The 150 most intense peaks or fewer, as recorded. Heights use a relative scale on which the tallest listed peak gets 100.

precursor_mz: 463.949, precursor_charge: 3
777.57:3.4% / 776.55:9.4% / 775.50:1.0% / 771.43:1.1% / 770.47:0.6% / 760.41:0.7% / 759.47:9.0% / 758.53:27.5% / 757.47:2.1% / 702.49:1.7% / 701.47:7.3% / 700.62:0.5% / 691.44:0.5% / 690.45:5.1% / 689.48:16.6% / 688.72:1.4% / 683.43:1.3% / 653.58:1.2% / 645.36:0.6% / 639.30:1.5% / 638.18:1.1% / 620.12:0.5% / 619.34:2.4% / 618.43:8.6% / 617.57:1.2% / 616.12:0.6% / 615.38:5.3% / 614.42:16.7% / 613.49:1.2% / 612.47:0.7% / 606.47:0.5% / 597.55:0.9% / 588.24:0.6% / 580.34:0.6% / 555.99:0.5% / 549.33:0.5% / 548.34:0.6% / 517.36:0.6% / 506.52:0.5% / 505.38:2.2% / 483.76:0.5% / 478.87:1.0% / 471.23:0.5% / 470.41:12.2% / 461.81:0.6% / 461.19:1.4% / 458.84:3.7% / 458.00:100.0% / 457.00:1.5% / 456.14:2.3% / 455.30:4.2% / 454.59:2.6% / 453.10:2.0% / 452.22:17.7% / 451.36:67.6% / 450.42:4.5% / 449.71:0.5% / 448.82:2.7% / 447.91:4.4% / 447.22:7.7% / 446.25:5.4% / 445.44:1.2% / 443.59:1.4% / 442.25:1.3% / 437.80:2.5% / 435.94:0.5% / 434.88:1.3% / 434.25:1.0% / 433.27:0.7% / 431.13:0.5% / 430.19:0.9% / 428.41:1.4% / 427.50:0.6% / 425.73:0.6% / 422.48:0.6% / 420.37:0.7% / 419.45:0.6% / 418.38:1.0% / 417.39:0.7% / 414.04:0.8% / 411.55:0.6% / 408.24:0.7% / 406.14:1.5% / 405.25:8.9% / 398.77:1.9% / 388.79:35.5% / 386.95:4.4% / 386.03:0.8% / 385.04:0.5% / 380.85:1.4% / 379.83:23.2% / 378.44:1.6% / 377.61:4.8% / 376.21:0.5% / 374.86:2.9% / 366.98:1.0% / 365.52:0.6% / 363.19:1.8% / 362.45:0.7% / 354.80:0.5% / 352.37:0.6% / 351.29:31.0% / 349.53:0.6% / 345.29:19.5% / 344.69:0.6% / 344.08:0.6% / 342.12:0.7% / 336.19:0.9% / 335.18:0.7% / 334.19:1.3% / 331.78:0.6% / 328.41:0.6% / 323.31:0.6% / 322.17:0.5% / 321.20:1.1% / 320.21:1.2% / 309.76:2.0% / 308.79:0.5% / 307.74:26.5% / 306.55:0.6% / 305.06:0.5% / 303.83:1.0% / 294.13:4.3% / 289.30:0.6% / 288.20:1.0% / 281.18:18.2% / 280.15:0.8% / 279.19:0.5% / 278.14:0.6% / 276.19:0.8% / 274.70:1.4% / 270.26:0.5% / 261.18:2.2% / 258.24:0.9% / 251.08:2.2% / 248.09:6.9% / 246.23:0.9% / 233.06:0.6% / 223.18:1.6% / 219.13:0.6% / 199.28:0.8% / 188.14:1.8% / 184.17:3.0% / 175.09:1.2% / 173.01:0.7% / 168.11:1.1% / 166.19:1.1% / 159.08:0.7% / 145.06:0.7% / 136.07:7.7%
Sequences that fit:
#1 (+304.21)-AELASYK(+304.21) | 0.95
Calculated monoisotopic mass: 1388.8161 Da
Intensity explained: 71%
Backbone bonds with an ion: 5 of 6
Source protein: A-kinase anchor protein 9 (AKAP9, Q99996)
Location: 2703-2709
Taxon: Homo sapiens
Interpreted peaks:
- 451.36: y1
- 614.42: y2
- 307.74: y2^2+
- 701.47: y3
- 351.29: y3^2+
- 386.95: y4^2+
- 505.38: b2
- 618.43: b3
- 689.48: b4
- 345.29: b4^2+
- 776.55: b5
- 388.79: b5^2+
- 470.41: b6^2+
- 758.53: b5-H2O
- 379.83: b5-H2O^2+
- 458.00: p-H2O^3+
- 136.07: Y immonium
- 452.22: y1 isotope
- 506.52: b2 isotope
- 615.38: y2 isotope
- 619.34: b3 isotope
- 690.45: b4 isotope
- 702.49: y3 isotope
- 759.47: b5-H2O isotope
- 777.57: b5 isotope

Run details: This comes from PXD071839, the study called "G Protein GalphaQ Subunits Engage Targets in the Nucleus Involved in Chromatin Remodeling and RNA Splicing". Taxon: Homo sapiens. Biotin labeling (500 µM, 1 h), streptavidin pulldown, on-bead trypsin digestion, TMT10plex labeling, high-pH reversed-phase fractionation into 8 fractions; nano-LC C18 on Orbitrap Fusion with multinotch SPS-MS3; Proteome Discoverer 2.4. The sample: strain: HEK293A; material: cells; extract: streptavidin pulldown of biotinylated proteins; multiplexed conditions: Galphaq(Q209L)-TurboID, Galphaq(wild type)-TurboID, TurboID-CaaX control. Digestion of the proteins employed trypsin. MS/MS on Orbitrap Fusion, fragmentation by CID. Expect fragment mass errors of up to 0.5 m/z.